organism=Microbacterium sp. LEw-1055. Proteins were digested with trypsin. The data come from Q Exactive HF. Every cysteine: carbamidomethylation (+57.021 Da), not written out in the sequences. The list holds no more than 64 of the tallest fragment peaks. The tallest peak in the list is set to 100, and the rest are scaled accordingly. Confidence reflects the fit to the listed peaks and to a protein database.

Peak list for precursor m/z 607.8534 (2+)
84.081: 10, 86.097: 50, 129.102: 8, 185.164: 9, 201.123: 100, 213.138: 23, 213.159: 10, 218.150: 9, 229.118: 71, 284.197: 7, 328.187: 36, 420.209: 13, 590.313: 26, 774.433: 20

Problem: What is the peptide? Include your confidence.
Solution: DIVLALGISDAK
Match confidence: confident

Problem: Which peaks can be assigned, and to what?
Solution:
a2	201.123
b2	229.118
imm. L/I	86.097
b3	328.187
y6	590.313
y8	774.433
y4	420.209
int(IV)	213.159
imm. K-17	84.081
y2	218.150
int(IV-28)	185.164
y1-18	129.102
int(VLA)	284.197